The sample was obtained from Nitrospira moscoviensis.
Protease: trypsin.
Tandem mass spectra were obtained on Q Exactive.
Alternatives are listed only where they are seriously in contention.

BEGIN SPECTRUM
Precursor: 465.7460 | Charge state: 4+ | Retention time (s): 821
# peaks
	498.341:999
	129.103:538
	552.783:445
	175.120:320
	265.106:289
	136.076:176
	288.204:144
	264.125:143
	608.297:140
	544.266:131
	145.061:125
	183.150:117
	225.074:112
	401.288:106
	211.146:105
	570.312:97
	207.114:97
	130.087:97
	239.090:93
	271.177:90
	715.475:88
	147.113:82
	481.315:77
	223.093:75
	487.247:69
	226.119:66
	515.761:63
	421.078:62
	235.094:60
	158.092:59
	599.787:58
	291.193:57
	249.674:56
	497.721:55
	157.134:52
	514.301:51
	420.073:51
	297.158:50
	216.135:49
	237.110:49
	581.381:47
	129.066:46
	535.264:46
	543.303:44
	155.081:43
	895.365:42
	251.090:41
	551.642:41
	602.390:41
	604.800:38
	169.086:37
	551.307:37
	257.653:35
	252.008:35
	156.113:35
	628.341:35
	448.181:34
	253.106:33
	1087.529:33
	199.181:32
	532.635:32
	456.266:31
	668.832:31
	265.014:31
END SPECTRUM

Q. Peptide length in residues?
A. The peptide is 18 residues long.

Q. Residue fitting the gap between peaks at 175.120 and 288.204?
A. The interval measures 113.084 and matches leucine or isoleucine (L/I), residue mass 113.084.

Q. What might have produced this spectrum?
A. {"SGGGKRPGFEGGQM(+15.99)PLIR": "99%"}

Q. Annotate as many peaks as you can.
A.
145.06 b2
158.09 y1-NH3
175.12 y1
249.67 y4++
271.18 y2-NH3
288.20 y2
401.29 y3
481.32 y4-NH3
487.25 b10++
498.34 y4
515.76 b11++
535.26 b12-H2O++
543.30 b6
544.27 b12++
581.38 y5-CH4SO
599.79 b13-NH3++
608.30 b13++
1087.53 b12

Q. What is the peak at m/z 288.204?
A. m/z 288.204: y2, the last 2 residues (IR), charge 1+.

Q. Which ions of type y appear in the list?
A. y1, y2, y3 and y4.

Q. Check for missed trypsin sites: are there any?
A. The peptide has 1, after K5.